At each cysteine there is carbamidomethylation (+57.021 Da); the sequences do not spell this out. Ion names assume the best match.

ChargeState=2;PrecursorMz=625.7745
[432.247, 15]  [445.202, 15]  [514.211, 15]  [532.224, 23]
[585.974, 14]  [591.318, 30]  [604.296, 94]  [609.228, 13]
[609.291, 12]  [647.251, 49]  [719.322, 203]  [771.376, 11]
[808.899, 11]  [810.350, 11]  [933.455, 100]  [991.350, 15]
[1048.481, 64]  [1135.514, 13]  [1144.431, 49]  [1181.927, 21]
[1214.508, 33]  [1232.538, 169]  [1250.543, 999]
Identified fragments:
mz,ion
445.202,b3
514.211,b4-H2O
532.224,b4
604.296,y5
647.251,b5
719.322,y6
1135.514,y9
1250.543,precursor
Best hit: DK(+86.04)DSDKEDGR
Reliability: 35%

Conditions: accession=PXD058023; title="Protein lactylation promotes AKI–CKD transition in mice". The sample analysed here came from Mus musculus. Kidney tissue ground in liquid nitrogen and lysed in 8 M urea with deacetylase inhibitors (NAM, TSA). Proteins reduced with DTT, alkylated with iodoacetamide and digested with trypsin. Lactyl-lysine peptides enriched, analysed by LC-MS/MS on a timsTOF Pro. Sample conditions: material: kidney. Enzymatic digestion was performed using trypsin. Run on timsTOF Pro. Peaks come from MaxQuant's processed lists, in which most multiply charged fragments are given as 1+.